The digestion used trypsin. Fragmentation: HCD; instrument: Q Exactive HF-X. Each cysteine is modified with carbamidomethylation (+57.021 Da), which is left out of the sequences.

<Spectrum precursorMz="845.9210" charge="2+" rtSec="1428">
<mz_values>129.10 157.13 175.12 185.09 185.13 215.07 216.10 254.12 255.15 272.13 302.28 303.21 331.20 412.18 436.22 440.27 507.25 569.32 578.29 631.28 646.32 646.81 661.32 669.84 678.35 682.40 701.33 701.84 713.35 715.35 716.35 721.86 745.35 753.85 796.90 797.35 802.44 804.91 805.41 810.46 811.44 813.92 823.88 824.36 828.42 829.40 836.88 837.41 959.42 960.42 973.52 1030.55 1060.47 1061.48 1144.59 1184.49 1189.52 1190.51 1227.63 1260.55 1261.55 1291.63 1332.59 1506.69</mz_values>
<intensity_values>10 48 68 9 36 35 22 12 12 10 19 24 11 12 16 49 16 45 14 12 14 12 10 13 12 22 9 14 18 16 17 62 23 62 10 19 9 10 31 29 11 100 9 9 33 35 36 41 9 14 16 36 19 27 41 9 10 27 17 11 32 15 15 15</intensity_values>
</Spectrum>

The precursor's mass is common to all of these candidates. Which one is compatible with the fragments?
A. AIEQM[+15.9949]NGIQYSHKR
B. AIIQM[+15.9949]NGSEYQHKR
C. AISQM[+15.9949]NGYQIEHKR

C (AISQM[+15.9949]NGYQIEHKR). Matched fragment ions of the b and y series: 6 for A, 6 for B and 13 for C.

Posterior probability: 0.99
Identified fragments: a2 157.13 | y1 175.12 | b2 185.13 | internal SQ 216.10 | y2 303.21 | y3 440.27 | y8-NH3^2+ 507.25 | y4 569.32 | y10^2+ 646.32 | y5 682.40 | y11-H2O^2+ 701.33 | y11-NH3^2+ 701.84 | y12-CH4SO^2+ 721.86 | y12-NH3^2+ 745.35 | y12^2+ 753.85 | y6 810.46 | p-CH4SO^2+ 813.92 | p-NH3^2+ 837.41 | y7 973.52 | y8 1030.55 | y9 1144.59 | y10-CH4SO 1227.63 | y10 1291.63